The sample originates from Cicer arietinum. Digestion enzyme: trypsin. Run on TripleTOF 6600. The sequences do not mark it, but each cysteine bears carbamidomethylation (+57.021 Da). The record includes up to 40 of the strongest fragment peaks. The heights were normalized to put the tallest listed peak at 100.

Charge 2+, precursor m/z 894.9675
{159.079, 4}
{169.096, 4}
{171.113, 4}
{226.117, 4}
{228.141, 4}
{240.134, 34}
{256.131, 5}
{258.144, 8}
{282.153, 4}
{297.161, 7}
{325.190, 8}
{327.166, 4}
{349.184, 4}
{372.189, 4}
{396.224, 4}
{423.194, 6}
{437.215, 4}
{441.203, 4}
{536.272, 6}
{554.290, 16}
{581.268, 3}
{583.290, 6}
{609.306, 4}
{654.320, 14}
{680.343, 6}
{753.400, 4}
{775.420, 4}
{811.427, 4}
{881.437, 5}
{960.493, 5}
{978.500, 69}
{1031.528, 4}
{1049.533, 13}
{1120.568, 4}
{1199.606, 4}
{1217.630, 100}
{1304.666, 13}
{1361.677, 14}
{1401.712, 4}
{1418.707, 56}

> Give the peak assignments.
349.184: y_3+ +SSR, 583.290: y_5+ +SF, 654.320: y_6+ +A, 753.400: y_7+ +V, 881.437: y_8+ +Q, 978.500: y_9+ +P, 1049.533: y_10+ +A, 1120.568: y_11+ +A, 1217.630: y_12+ +P, 609.306: y_12++, 1304.666: y_13+ +S, 1361.677: y_14+ +G, 1418.707: y_15+ +G, 159.079: b_2+ +GT, 258.144: b_3+ +V, 811.427: b_10+, 960.493: y_9-H2O+, 1031.528: y_10-H2O+, 1199.606: y_12-H2O+, 240.134: b_3-H2O+, 554.290: b_7-H2O+, 169.096: internal PA, 171.113: internal IG, 226.117: internal PQ, 256.131: internal SPA, 327.166: internal SPAA, 396.224: internal APQV

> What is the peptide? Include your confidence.
GTVIGGSPAAPQVASFSSR
Probability: 0.99